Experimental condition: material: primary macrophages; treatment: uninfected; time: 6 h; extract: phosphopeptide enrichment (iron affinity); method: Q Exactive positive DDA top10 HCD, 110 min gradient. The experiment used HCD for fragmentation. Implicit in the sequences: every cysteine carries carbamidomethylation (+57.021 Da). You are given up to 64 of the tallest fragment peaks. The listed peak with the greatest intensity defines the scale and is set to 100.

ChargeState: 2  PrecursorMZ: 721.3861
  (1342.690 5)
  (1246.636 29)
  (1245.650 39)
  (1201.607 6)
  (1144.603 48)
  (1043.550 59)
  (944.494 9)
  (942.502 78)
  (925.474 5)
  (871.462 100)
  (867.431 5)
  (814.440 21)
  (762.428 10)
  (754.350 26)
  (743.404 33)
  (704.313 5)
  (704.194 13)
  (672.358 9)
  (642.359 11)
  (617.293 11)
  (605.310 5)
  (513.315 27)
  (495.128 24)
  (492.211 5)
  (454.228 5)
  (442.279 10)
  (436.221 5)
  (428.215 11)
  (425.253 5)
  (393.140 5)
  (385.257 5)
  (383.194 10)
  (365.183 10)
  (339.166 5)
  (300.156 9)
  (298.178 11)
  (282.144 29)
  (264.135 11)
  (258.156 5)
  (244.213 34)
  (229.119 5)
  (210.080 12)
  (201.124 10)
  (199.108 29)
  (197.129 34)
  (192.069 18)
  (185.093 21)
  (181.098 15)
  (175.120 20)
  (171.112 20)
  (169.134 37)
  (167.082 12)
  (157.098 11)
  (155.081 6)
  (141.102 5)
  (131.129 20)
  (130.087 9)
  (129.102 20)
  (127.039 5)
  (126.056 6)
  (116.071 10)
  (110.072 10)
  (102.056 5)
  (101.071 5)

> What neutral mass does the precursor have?
1440.758 Da, from (m/z − 1.00728) × 2.

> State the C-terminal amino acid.
Arginine, symbol R.

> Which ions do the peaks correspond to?
  102.056 immonium E
  155.081 GP internal
  169.134 a2
  171.112 PT-CO internal
  175.120 y1
  181.098 PT-H2O internal
  197.129 b2
  199.108 PT internal
  282.144 PTT-H2O internal
  298.178 b3
  300.156 PTT internal
  385.257 y3
  425.253 y4-NH3
  442.279 y4
  513.315 y5
  642.359 y6
  743.404 y7
  814.440 y8
  871.462 y9
  925.474 y10-NH3
  942.502 y10
  1043.550 y11
  1144.603 y12
  1245.650 y13
  1342.690 y14

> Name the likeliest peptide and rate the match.
1) VPTTTAGATEAGPLR: 99%

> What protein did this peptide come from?
Rho GTPase-activating protein 4 (ARHGAP4, P98171), residues 200 to 214.

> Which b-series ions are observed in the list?
b2 and b3.

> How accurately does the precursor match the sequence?
The error is +0.3 ppm relative to the theoretical m/z of 721.3859.